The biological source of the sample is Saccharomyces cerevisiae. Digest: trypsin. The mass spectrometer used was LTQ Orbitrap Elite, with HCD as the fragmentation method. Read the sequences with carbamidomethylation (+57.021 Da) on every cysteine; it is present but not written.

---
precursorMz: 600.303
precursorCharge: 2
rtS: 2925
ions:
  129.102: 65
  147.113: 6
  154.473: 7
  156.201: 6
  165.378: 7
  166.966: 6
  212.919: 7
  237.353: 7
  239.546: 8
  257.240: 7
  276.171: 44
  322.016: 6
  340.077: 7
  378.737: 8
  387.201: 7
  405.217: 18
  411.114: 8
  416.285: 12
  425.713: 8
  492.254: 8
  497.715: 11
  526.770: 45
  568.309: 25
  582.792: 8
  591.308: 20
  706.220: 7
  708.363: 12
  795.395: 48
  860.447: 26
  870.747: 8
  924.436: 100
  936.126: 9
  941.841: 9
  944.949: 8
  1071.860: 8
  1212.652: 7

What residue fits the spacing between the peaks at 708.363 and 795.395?
The gap comes to 87.032. The residue that fits is serine (S), residue mass 87.032.

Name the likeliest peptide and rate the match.
FKESLM(+15.99)ATEK (confidence 0.99)

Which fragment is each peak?
129.102: y1-18; 795.395: y7; 526.770: y9^2+; 276.171: b2; 568.309: prec-64^2+; 591.308: prec-18^2+; 405.217: b3; 708.363: y6; 492.254: b4; 387.201: b3-18; 147.113: y1

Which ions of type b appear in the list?
b2, b3 and b4.

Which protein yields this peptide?
Cytochrome c oxidase subunit 13, mitochondrial (COX13, P32799), residues 33 to 42.